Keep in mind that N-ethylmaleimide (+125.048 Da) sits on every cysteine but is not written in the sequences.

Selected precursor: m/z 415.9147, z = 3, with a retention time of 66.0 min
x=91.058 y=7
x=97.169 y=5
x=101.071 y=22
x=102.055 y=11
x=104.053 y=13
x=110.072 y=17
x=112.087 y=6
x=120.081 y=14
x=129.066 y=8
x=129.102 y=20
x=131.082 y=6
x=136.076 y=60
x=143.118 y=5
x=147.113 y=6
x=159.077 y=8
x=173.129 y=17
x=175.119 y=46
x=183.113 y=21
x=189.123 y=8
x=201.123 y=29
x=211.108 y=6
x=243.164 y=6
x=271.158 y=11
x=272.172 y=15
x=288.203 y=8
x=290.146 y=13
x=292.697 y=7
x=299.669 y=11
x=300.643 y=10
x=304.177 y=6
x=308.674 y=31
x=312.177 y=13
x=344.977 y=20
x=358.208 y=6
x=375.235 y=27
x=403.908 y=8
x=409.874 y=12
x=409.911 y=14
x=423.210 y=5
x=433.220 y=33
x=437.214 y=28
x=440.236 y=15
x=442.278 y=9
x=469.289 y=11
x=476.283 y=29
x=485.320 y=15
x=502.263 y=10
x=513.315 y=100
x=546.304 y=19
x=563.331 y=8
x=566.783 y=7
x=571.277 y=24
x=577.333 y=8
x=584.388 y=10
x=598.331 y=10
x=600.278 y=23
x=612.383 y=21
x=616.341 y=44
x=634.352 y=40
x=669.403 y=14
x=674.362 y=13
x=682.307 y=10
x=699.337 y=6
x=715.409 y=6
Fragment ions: y1 = 175.119, y2 = 288.203, y3 = 375.235, y4 = 476.283, y5 = 577.333, y6 = 634.352, b4 = 442.278, b5 = 513.315, b6 = 612.383, b7 = 669.403, y3-NH3 = 358.208, y6-H2O = 616.341, y6-H2O(2+) = 308.674, y7-H2O = 715.409, a5 = 485.320, a6 = 584.388, precursor-H2O(3+) = 409.911, immonium R-NH3 = 112.087
Ranking:
1. LRATAVGTTSLR | 0.99
PTMs: none | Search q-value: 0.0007 | From protein: Nuclear pore membrane glycoprotein 210 (Gp210, A1Z6H7) | Location: 590-601 | Protein's organism: Drosophila melanogaster

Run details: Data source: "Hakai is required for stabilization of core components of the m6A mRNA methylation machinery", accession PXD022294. The biological material was derived from Drosophila melanogaster. Sample conditions: strain: S2R+; material: cells; genotype: control knockdown (lacZ dsRNA). Digest: trypsin. Measured on Q Exactive Plus (HCD).